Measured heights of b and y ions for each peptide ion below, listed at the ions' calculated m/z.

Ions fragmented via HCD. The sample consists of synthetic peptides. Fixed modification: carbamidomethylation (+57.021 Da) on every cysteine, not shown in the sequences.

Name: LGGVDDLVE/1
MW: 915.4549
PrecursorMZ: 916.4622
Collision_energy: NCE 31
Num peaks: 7
171.113 13 b2
228.134 33 b3
247.129 16 y2
327.203 29 b4
442.230 48 b5
557.257 100 b6
670.341 53 b7

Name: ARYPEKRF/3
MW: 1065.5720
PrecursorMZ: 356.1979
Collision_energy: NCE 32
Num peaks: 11
166.086 1 y1
228.146 80 b2
322.187 19 y2
338.692 8 y5++
391.209 100 b3
420.224 2 y6++
450.282 53 y3
498.275 4 y7++
579.325 33 y4
617.304 6 b5
676.378 9 y5

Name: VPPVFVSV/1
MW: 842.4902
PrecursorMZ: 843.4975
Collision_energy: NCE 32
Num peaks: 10
197.128 45 b2
205.118 3 y2
294.181 56 b3
393.250 27 b4
451.255 2 y4
540.318 100 b5
639.386 49 b6
647.376 9 y6
726.419 9 b7
744.429 95 y7

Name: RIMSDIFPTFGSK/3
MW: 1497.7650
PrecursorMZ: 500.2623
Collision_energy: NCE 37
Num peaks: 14
147.113 4 y1
234.145 4 y2
270.192 2 b2
291.166 9 y3
318.671 7 y6++
401.233 2 b3
438.235 15 y4
488.265 2 b4
539.282 11 y5
603.292 100 b5
636.335 32 y6
716.376 24 b6
783.404 3 y7
863.444 2 b7

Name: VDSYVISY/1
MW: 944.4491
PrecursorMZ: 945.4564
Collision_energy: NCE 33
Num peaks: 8
182.081 5 y1
215.103 19 b2
269.113 18 y2
302.135 47 b3
382.197 3 y3
465.198 100 b4
564.266 22 b5
677.350 3 b6